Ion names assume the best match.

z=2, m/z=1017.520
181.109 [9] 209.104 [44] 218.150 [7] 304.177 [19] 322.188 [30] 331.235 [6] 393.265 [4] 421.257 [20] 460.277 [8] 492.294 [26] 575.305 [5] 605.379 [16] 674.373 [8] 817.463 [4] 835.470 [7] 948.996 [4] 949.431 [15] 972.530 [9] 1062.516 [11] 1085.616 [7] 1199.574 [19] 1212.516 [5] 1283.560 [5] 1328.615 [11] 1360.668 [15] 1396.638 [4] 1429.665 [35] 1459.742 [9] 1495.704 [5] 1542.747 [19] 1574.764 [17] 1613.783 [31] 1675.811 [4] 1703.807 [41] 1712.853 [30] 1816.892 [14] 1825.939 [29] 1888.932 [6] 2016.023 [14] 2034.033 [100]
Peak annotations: 218.150 = y2 +AK, 331.235 = y3 +L, 460.277 = y4 +E, 575.305 = y5 +D, 674.373 = y6 +V, 949.431 = y8 +C(cam)D, 1062.516 = y9 +I, 1199.574 = y10 +H, 1328.615 = y11 +E, 1429.665 = y12 +T, 1542.747 = y13 +I, 1613.783 = y14 +A, 1712.853 = y15 +V, 1825.939 = y16 +I, 948.996 = y17 2+ +A, 209.104 = b2 +HA, 322.188 = b3 +I, 421.257 = b4 +V, 492.294 = b5 +A, 605.379 = b6 +I, 835.470 = b8 +TE, 972.530 = b9 +H, 1085.616 = b10 +I, 1360.668 = b12 +C(cam)D, 1459.742 = b13 +V, 1574.764 = b14 +D, 1703.807 = b15 +E, 1816.892 = b16 +L, 304.177 = b3-H2O, 817.463 = b8-H2O, 181.109 = a2, 1675.811 = a15, 2034.033 = precursor
Rank 1: HAIVAITEHIC(cam)DVDELAK (confidence 0.99)
Formula: C88H144N24O29S | Backbone bonds with an ion: 15 of 17 | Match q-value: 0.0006 | Source protein: ATP-dependent 6-phosphofructokinase (pfkA, Q9Z6C3) | Residues: 216-233 | Taxon: Enterobacter cloacae | Order not shown by the fragments: C11-D12, A17-K18

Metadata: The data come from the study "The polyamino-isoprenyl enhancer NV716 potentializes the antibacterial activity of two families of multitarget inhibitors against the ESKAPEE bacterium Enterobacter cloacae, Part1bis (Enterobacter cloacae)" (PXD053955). The sample under study is from Enterobacter cloacae. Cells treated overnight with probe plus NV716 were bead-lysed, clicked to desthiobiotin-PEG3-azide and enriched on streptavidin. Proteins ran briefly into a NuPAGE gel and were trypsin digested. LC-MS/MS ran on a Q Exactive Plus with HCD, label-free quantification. Sample details: strain: ATCC 23355; material: cell lysate; extract: streptavidin enrichment of click-labelled proteins. Enzymatic digestion was performed using trypsin. Spectra were acquired on Q Exactive Plus. Fragment m/z values are singly charged equivalents where a charge could be assigned, and as recorded otherwise.